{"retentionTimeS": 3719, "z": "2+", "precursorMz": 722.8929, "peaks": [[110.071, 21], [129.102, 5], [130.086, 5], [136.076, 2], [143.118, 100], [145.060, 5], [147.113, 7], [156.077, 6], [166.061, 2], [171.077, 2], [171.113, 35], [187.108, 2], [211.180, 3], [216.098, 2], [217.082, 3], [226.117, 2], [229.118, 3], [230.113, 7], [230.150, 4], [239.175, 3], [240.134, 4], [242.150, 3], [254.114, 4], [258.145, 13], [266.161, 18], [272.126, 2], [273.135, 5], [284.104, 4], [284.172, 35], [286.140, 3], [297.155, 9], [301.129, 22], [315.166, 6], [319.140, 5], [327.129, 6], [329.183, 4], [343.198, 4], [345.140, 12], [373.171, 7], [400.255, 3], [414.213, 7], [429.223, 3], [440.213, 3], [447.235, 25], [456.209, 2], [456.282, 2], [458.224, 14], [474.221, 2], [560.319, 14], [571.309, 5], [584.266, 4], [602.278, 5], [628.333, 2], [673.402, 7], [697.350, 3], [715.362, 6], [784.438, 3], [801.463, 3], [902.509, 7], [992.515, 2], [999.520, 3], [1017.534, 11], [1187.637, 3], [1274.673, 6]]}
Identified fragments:
110.071  imm(H)
129.102  y1-H2O
130.086  y1-NH3
136.076  imm(Y)
143.118  a2
145.060  int(SG)
147.113  y1
171.113  b2
187.108  int(VS)
217.082  int(DT)
229.118  int(ID)
230.113  int(TQ)
230.150  a3
240.134  b3-H2O
242.150  int(QI)
258.145  b3
266.161  y2-H2O
273.135  int(YH-CO)
284.172  y2
286.140  int(GID)
297.155  b4-H2O
301.129  int(YH)
315.166  b4
327.129  int(DTQ-H2O)
343.198  int(TQI)
345.140  int(DTQ)
373.171  int(SGID)
414.213  int(IYH)
429.223  y3-H2O
447.235  y3
456.282  int(TQII)
458.224  int(IDTQ)
560.319  y4
673.402  y5
784.438  y6-NH3
801.463  y6
902.509  y7
999.520  y8-H2O
1017.534  y8
1187.637  y10
1274.673  y11
Candidate: AVSGIDTQIIYHK
Confidence in the match: near certain, 99%
Mods: none
Molecular formula: C65H105N17O20
Monoisotopic mass: 1443.7722 Da
Bonds covered: 11 of 12
Species: Mus musculus
Precursor neutral mass: 1443.771 Da

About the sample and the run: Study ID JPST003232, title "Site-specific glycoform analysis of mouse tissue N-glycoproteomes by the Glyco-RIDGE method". The sample analysed here came from Mus musculus. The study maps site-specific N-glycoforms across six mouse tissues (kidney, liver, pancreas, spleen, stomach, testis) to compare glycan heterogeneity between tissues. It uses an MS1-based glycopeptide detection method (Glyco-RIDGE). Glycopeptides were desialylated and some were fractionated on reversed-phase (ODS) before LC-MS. The sample: material: stomach. The protease here was trypsin. Tandem mass spectra were obtained on LTQ Orbitrap Velos.